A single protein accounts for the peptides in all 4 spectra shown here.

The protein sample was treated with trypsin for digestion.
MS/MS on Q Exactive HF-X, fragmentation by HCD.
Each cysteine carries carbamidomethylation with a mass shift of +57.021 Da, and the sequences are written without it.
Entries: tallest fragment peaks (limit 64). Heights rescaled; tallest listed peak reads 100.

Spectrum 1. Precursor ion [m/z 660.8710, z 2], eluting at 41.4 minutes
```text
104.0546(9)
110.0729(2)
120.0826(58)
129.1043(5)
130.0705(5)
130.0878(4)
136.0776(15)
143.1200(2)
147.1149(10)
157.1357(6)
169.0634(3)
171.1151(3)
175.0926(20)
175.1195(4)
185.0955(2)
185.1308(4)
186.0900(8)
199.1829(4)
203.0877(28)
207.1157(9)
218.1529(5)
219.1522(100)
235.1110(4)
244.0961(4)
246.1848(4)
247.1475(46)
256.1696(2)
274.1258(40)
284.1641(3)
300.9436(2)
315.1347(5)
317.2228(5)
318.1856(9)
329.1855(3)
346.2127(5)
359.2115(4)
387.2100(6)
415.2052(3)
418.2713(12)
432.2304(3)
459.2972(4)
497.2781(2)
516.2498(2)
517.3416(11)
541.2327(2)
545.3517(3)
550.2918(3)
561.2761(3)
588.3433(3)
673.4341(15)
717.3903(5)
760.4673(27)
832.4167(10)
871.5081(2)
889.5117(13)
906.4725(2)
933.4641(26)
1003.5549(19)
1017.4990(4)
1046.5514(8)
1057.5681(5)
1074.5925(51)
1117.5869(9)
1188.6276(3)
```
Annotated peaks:
219.1522: a_2
120.0826: imm. F
1074.5925: y_11
247.1475: b_2
760.4673: y_8
1003.5549: y_10
673.4341: y_7
889.5117: y_9
418.2713: y_4
517.3416: y_5
147.1149: y_1
318.1856: b_3
186.0900: internal AN
317.2228: y_3
1057.5681: y_11-NH3
129.1043: y_1-H2O
315.1347: internal ANE
246.1848: y_2
130.0878: y_1-NH3
244.0961: internal NE
561.2761: b_5
415.2052: b_4-NH3
171.1151: internal VA
432.2304: b_4
871.5081: y_9-H2O
256.1696: internal GVV
143.1200: internal VA-CO
Likeliest peptide: FVANESGVVTAVK
Certainty: secure
Could also be: none found
Another precursor seems to contribute: MAALTDEELQAK (2+, m/z 660.34): b_2 203.0877, y_2 218.1529, b_3 274.1258, y_3 346.2127, b_4 387.2100, y_4 459.2972, y_5 588.3433, y_6 717.3903, y_7 832.4167, y_8 933.4641, y_9 1046.5514, y_10 1117.5869, y_11 1188.6276

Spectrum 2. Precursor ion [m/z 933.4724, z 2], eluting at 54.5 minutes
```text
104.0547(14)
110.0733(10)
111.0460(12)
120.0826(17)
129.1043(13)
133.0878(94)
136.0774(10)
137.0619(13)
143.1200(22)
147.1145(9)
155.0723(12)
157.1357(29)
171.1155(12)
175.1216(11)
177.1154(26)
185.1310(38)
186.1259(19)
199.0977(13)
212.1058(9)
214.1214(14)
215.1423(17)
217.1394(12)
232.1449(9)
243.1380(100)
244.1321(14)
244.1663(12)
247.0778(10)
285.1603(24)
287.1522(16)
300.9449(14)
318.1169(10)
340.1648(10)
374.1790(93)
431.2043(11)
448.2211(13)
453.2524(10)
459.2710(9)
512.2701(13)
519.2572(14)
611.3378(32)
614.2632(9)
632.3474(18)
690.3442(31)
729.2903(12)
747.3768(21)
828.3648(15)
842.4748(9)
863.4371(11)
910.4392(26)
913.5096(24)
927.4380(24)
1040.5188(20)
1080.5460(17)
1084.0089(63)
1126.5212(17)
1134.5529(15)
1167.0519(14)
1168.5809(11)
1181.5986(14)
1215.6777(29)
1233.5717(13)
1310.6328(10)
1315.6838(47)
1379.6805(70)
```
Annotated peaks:
243.1380: b_2
374.1790: b_3
1379.6805: y_12
1315.6838: y_12-CH4SO
690.3442: y_12(2+)
927.4380: y_7
1040.5188: y_8
215.1423: a_2
828.3648: y_6
104.0547: imm. M
729.2903: y_5
1168.5809: y_10
175.1216: y_1
863.4371: y_7-CH4SO
453.2524: internal PNGAI
136.0774: imm. Y
340.1648: internal PNGA
614.2632: y_4
Likeliest peptide: IEMLPNGAIVVDEYM[Oxidation]R
Certainty: secure
Could also be: none found

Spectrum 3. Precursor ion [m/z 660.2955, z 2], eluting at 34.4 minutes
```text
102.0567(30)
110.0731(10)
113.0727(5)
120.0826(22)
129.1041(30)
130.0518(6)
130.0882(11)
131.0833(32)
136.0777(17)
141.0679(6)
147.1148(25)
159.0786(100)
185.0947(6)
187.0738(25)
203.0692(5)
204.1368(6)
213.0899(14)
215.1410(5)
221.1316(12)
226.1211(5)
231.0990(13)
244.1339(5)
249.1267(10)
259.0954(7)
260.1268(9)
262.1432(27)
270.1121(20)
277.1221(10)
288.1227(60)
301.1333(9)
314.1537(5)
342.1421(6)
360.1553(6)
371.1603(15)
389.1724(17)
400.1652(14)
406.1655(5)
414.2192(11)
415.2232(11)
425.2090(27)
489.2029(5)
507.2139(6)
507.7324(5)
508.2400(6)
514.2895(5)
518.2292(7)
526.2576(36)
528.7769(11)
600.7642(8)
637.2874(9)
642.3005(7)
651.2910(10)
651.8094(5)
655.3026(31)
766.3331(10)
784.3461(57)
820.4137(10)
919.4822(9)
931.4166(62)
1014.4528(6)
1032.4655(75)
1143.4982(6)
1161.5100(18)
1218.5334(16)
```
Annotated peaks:
159.0786: b_2
1032.4655: y_8
931.4166: y_7
288.1227: b_3
784.3461: y_6
526.2576: y_4
131.0833: a_2
655.3026: y_5
102.0567: imm. E
129.1041: y_1-H2O
262.1432: y_2
425.2090: y_3
187.0738: internal GE
147.1148: y_1
120.0826: imm. F
270.1121: b_3-H2O
1161.5100: y_9
136.0777: imm. Y
389.1724: b_4
1218.5334: y_10
371.1603: b_4-H2O
213.0899: internal ET-H2O
231.0990: internal ET
221.1316: internal TF-CO
130.0882: y_1-NH3
651.2910: precursor-H2O(2+)
766.3331: y_6-H2O
249.1267: internal TF
277.1221: internal FE
260.1268: a_3
637.2874: y_5-H2O
600.7642: y_10-H2O(2+)
259.0954: internal EE
518.2292: b_5-H2O
507.2139: internal ETFE
1143.4982: y_9-H2O
1014.4528: y_8-H2O
141.0679: b_2-H2O
244.1339: y_2-H2O
406.1655: internal FEE
507.7324: y_8-H2O(2+)
Likeliest peptide: TGETFEETYDK
Certainty: secure
Could also be: none found

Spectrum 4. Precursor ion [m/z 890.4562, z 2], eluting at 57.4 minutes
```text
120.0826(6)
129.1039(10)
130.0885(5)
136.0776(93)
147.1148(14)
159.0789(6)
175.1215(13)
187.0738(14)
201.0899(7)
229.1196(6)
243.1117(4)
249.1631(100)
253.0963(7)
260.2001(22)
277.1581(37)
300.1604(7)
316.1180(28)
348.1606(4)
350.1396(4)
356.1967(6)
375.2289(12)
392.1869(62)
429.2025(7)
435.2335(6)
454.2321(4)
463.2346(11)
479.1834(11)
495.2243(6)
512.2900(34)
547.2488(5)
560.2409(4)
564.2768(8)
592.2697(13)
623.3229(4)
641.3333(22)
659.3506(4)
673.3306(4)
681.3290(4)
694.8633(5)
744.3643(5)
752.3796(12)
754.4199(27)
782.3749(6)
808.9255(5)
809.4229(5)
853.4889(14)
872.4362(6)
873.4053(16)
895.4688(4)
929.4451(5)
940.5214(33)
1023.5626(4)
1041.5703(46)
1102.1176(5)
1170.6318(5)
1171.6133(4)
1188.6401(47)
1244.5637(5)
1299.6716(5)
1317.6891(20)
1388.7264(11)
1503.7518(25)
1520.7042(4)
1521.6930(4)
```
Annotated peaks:
249.1631: a_2
136.0776: imm. Y
392.1869: b_3
1188.6401: y_10
1041.5703: y_9
277.1581: b_2
512.2900: y_4
940.5214: y_8
316.1180: internal DAE
754.4199: y_6
1503.7518: y_13
260.2001: y_2
641.3333: y_5
1317.6891: y_11
147.1148: y_1
853.4889: y_7
187.0738: internal DA
592.2697: b_5
375.2289: y_3
752.3796: y_13(2+)
1388.7264: y_12
129.1039: y_1-H2O
564.2768: a_5
429.2025: internal LDAE
201.0899: internal AE
300.1604: internal LDA
253.0963: internal HD
495.2243: internal LEHD
229.1196: internal LD
159.0789: internal DA-CO
120.0826: imm. F
694.8633: y_12(2+)
130.0885: y_1-NH3
809.4229: y_14(2+) 13C
1170.6318: y_10-H2O
1299.6716: y_11-H2O
808.9255: y_14(2+)
1171.6133: y_10-NH3
348.1606: internal AEF
659.3506: y_11(2+)
1023.5626: y_9-H2O
1520.7042: b_13
623.3229: y_5-H2O
Likeliest peptide: YLDAEFTSVLEHDLK
Certainty: secure
Could also be: none found

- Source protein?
  NADH oxidase (CKN69_08080, A0A7Z8G4T1, Carnobacterium divergens).

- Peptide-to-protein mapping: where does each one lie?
  TGETFEETYDK (96-106), YLDAEFTSVLEHDLK (186-200), FVANESGVVTAVK (215-227), IEMLPNGAIVVDEYMR (255-270).

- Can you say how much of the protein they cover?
  55 of its 451 residues (12%).